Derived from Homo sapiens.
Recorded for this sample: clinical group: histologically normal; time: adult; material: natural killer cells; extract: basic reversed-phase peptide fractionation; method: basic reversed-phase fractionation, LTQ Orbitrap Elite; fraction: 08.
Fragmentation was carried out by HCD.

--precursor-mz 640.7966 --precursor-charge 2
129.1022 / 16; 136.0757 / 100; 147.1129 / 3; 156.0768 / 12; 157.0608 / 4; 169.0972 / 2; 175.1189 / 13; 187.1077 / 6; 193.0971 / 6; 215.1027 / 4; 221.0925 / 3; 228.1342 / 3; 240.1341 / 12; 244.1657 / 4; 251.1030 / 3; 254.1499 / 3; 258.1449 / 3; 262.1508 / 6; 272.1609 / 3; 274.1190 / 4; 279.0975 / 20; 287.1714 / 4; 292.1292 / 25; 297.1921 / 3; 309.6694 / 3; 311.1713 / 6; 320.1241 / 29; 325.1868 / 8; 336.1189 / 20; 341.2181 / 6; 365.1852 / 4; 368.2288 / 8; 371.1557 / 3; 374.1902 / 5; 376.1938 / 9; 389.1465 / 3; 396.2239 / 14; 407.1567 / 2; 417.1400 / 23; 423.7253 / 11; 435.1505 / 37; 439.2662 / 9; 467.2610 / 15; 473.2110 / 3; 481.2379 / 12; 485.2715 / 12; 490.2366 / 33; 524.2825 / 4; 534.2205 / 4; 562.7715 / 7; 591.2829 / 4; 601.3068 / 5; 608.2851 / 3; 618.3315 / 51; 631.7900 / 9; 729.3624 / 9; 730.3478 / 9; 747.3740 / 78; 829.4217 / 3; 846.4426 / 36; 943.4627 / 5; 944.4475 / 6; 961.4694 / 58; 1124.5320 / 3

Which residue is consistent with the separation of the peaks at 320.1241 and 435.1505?
Observed difference: 115.0264. Matching residue: aspartate (D). Residue mass: 115.0269.

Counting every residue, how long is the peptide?
Peptide length = 11 residues.

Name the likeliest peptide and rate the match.
[Acetyl]-GGYDVEKNNSR
Assignment confidence: very high

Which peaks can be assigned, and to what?
136.0757: imm(Y); 157.0608: b_2; 175.1189: y_1; 187.1077: DV-CO internal; 193.0971: GY-CO internal; 215.1027: DV internal; 221.0925: GY internal; 240.1341: EK-H2O internal; 251.1030: YD-CO internal; 258.1449: EK internal; 262.1508: y_2; 279.0975: YD internal; 292.1292: a_3; 309.6694: y_5++; 320.1241: b_3; 336.1189: GYD internal; 365.1852: y_6-H2O++; 374.1902: y_6++; 376.1938: y_3; 407.1567: a_4; 417.1400: b_4-H2O; 423.7253: y_7++; 435.1505: b_4; 473.2110: y_4-NH3; 481.2379: y_8++; 490.2366: y_4; 534.2205: b_5; 562.7715: y_9++; 591.2829: y_10++; 601.3068: y_5-NH3; 618.3315: y_5; 631.7900: precursor-H2O++; 729.3624: y_6-H2O; 730.3478: y_6-NH3; 747.3740: y_6; 829.4217: y_7-NH3; 846.4426: y_7; 943.4627: y_8-H2O; 944.4475: y_8-NH3; 961.4694: y_8; 1124.5320: y_9

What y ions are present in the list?
y1, y2, y3, y4, y5, y6, y7, y8, y9 and y10.